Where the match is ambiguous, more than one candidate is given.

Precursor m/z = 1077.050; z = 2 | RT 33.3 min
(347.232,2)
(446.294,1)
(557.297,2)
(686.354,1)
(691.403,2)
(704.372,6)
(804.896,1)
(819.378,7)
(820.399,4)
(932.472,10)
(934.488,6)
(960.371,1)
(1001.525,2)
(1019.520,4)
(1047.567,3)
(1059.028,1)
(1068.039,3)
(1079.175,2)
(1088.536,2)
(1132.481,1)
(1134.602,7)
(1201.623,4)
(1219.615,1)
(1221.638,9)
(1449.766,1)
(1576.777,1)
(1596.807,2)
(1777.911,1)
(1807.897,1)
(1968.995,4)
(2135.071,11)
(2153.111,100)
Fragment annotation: 347.23 -> y3, 446.29 -> y4, 691.40 -> y7, 934.49 -> y9, 1047.57 -> y10, 1134.60 -> y11, 1221.64 -> y12, 1449.77 -> y14, 1596.81 -> y15, 1969.00 -> y19, 557.30 -> b6, 704.37 -> b7, 819.38 -> b8, 932.47 -> b9, 1019.52 -> b10, 1219.62 -> b12, 686.35 -> b7-H2O, 1088.54 -> b11-H2O, 1201.62 -> b12-H2O, 1068.04 -> precursor-H2O(2+), 2153.11 -> precursor
Candidate sequences:
#1 ALATAEFDLSSINEGSTVTVK, probability 0.99
Modified residues: none
Molecular formula: C93H153N23O35
Matched intensity: 86%
Bond coverage: 11 of 20
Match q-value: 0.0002
Neutral mass: 2152.085 Da
Peptide ends: one end was not made by the enzyme

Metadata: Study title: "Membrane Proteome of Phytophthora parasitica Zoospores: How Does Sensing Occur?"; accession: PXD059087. The analysed material came from Phytophthora nicotianae. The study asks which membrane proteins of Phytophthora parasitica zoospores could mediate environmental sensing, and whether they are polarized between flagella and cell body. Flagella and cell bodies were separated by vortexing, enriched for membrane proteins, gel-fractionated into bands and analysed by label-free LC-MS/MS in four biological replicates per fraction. Conditions of this sample: material: zoospore flagella membrane fraction; time: zoospore stage; medium: V8 liquid medium, then 2% water agar for 7 days, zoospores released in water; extract: membrane-enriched (Mem-PER), SDS-PAGE gel band in-gel tryptic digest. Proteins were subjected to digestion with trypsin. MS instrument: timsTOF Pro.